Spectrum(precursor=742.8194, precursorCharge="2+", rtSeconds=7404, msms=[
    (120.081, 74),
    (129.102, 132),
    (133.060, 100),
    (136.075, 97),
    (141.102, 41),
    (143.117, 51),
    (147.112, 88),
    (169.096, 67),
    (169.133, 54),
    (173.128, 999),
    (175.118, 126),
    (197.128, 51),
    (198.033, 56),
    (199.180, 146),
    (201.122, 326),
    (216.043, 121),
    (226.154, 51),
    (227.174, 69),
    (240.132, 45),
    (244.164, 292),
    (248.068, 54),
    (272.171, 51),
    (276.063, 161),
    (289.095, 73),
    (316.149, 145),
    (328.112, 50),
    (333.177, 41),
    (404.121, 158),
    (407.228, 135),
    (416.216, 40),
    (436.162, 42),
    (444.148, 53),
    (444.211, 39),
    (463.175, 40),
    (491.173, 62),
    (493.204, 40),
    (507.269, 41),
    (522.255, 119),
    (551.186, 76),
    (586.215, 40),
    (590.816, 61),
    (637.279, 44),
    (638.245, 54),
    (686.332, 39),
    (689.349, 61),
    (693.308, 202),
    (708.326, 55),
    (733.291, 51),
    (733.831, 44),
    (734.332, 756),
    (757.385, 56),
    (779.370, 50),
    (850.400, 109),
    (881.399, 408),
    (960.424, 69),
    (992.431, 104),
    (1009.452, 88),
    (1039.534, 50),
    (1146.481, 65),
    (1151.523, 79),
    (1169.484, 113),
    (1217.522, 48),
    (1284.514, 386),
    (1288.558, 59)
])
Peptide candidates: {"TVDC[Carbamidomethyl]QFPDDYPK": "99%"}
Precursor error: -3.2 ppm; Share of listed intensity explained: 68%; Bonds covered: 10 of 11; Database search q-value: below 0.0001; Neutral mass: 1483.624 Da; Residues the ladder does not order: T1-V2
Identified fragments: 120.081 -> imm F; 129.102 -> y1-18; 136.075 -> imm Y; 147.112 -> y1; 173.128 -> a2; 201.122 -> b2; 226.154 -> y2-18; 244.164 -> y2; 248.068 -> int DC[Carbamidomethyl]-28; 276.063 -> int DC[Carbamidomethyl]; 289.095 -> int C[Carbamidomethyl]Q; 316.149 -> b3; 328.112 -> int PDD; 404.121 -> int DC[Carbamidomethyl]Q; 407.228 -> y3; 436.162 -> int C[Carbamidomethyl]QF; 491.173 -> int PDDY; 522.255 -> y4; 551.186 -> int DC[Carbamidomethyl]QF; 637.279 -> y5; 733.291 -> b6-18; 734.332 -> y6; 881.399 -> y7; 992.431 -> y8-17; 1009.452 -> y8; 1169.484 -> y9; 1284.514 -> y10

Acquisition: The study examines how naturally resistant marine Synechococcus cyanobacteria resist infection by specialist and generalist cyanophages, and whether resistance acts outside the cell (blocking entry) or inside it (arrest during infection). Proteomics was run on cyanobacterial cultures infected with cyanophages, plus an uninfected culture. Recorded for this sample: organism: Synechococcus; treatment: cyanophage infection. Digestion protease: trypsin. Spectra were recorded on Q Exactive using HCD fragmentation.